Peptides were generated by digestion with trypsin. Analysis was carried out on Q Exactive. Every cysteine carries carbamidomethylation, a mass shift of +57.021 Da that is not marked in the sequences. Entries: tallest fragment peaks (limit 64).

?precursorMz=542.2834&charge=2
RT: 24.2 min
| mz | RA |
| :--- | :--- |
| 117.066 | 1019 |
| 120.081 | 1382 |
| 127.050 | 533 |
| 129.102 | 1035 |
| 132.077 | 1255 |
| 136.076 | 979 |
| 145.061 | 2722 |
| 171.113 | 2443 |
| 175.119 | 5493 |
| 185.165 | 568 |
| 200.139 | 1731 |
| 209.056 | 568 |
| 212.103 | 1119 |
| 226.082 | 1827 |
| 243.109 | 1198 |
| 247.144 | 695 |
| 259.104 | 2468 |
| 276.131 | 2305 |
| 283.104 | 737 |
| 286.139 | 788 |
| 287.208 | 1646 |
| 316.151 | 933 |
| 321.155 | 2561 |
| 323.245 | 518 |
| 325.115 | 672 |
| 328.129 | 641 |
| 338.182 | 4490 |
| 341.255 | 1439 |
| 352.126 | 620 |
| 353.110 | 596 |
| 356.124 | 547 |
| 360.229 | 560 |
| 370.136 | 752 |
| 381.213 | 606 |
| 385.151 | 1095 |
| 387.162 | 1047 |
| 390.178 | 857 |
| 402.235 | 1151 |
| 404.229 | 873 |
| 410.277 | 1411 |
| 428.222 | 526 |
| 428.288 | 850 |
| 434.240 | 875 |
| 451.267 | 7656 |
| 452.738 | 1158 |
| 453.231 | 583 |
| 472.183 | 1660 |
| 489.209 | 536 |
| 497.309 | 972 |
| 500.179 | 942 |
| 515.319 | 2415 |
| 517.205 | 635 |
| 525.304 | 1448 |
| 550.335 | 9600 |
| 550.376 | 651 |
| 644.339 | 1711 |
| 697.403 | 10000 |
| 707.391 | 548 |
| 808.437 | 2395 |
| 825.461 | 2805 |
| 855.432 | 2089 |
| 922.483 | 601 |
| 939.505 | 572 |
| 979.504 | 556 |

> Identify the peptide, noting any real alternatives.
SGNQFVLYR (confident)

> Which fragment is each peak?
175.119 [y1], 338.182 [y2], 451.267 [y3], 550.335 [y4], 697.403 [y5], 825.461 [y6], 939.505 [y7], 145.061 [b2], 259.104 [b3], 387.162 [b4], 321.155 [y2-NH3], 434.240 [y3-NH3], 808.437 [y6-NH3], 922.483 [y7-NH3], 979.504 [y8-NH3], 127.050 [b2-H2O], 370.136 [b4-NH3], 517.205 [b5-NH3], 117.066 [a2], 243.109 [internal-NQ], 247.144 [internal-FV], 360.229 [internal-FVL], 390.178 [internal-NQF], 120.081 [F immonium], 136.076 [Y immonium]

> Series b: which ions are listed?
b2, b3 and b4.

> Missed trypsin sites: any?
It has none.

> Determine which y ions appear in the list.
y1, y2, y3, y4, y5, y6 and y7.

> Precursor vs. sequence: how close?
The calculated value is m/z 542.2827, and the resulting error is +1.2 ppm.